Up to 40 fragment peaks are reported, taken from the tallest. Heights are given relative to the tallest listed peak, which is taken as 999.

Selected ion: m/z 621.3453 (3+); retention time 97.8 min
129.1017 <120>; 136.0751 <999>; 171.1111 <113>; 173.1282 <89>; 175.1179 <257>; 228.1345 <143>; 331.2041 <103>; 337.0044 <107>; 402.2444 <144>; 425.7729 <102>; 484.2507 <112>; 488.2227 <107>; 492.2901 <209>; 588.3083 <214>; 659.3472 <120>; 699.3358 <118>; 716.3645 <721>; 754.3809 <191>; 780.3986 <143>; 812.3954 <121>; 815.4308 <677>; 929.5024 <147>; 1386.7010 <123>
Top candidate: ISMLAVVGYLVQE[+57.0215]AGVR
Match confidence: outside chance, 35%
Precursor neutral mass: 1861.014 Da
Assignments:
129.1017 <120> ?; 136.0751 <999> imm Y; 171.1111 <113> internal-AV; 173.1282 <89> a2+; 175.1179 <257> y1+; 228.1345 <143> internal-VQ; 331.2041 <103> y3+; 337.0044 <107> ?; 402.2444 <144> y4+; 425.7729 <102> ?; 484.2507 <112> ?; 488.2227 <107> ?; 492.2901 <209> ?; 588.3083 <214> y5+; 659.3472 <120> ?; 699.3358 <118> y6-NH3+; 716.3645 <721> y6+; 754.3809 <191> ?; 780.3986 <143> ?; 812.3954 <121> ?; 815.4308 <677> y7+; 929.5024 <147> ?; 1386.7010 <123> ?

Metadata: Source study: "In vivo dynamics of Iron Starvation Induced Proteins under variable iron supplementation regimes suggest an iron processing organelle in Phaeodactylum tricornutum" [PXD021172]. The sample analysed here came from Phaeodactylum tricornutum. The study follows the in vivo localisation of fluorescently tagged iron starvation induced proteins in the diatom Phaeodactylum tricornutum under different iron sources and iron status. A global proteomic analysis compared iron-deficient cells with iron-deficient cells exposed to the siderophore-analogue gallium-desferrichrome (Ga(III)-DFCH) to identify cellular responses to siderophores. Sample details: material: cells. Cleavage enzyme: trypsin. Data acquired on Q Exactive Plus.